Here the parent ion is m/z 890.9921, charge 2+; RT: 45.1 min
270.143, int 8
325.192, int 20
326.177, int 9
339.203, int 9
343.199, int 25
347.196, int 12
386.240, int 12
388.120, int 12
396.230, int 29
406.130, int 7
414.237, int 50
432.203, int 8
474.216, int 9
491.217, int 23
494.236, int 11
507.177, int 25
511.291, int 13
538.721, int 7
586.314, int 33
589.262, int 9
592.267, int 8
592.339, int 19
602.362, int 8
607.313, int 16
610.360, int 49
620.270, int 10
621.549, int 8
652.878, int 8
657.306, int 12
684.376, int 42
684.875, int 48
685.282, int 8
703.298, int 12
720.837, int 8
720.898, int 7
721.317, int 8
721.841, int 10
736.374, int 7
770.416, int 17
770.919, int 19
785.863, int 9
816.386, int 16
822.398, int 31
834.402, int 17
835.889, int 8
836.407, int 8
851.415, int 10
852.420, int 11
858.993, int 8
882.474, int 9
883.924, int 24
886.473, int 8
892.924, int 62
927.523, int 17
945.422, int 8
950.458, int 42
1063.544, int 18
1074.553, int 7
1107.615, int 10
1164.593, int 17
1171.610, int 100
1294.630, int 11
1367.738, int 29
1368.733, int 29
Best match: LQTAPVPM(+15.99)PDLK(+114.04)NVK
ID confidence: fair
Marked peaks: 602.36 (y4) | 927.52 (y7) | 1074.55 (y8) | 1171.61 (y9) | 586.31 (y9²⁺) | 1367.74 (y11) | 684.38 (y11²⁺) | 770.42 (y13²⁺) | 343.20 (b3) | 414.24 (b4) | 511.29 (b5) | 610.36 (b6) | 1107.62 (y9-CH4SO) | 325.19 (b3-H2O) | 326.18 (b3-NH3) | 396.23 (b4-H2O) | 592.34 (b6-H2O) | 386.24 (a4) | 858.99 (prec-CH4SO²⁺) | 882.47 (prec-NH3²⁺) | 270.14 (internal TAP) | 684.88 (y11²⁺ isotope) | 770.92 (y13²⁺ isotope) | 1368.73 (y11 isotope)

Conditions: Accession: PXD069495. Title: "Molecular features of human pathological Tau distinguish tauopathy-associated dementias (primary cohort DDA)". Taxon: Homo sapiens. Recorded for this sample: material: cerebral cortex; clinical group: Alzheimer disease; extract: sarkosyl-insoluble fraction. The proteins were cleaved with trypsin. Measurements were performed with timsTOF Pro as the instrument.